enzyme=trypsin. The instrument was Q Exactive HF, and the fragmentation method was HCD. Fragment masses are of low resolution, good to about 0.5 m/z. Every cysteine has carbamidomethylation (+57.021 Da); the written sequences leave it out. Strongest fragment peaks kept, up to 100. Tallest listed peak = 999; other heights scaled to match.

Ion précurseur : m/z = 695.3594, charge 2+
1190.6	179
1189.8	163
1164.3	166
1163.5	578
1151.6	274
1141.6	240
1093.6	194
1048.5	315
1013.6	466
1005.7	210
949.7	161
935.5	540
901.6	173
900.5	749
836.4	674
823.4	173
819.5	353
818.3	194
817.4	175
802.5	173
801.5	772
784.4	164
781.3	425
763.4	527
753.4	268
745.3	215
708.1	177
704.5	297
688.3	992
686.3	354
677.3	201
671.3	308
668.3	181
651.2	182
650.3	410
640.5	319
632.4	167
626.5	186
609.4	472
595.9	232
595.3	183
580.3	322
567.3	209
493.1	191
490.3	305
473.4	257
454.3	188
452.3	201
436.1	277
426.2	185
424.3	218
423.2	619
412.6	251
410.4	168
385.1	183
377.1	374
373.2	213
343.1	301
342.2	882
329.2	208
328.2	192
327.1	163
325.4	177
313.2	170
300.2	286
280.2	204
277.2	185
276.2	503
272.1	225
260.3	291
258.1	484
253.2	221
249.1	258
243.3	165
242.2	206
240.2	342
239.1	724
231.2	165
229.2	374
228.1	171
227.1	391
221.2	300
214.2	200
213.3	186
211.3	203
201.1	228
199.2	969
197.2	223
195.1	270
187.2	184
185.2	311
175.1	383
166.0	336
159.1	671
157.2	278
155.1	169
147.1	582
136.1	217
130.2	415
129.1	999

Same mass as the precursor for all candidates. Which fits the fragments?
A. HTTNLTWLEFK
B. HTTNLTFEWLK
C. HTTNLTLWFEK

C, i.e. HTTNLTLWFEK. The matched b and y ions number 10 for A, 10 for B and 13 for C.

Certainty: 99%
What each peak is: 129.1 is y1-H2O, 147.1 is y1, 159.1 is immonium W, 221.2 is b2-H2O, 239.1 is b2, 276.2 is y2, 423.2 is y3, 424.3 is y3 isotope, 426.2 is a4, 436.1 is b4-H2O, 454.3 is b4, 567.3 is b5, 609.4 is y4, 650.3 is b6-H2O, 651.2 is b6-H2O isotope, 668.3 is b6, 686.3 is p-H2O^2, 763.4 is b7-H2O, 781.3 is b7, 823.4 is y6, 1151.6 is y9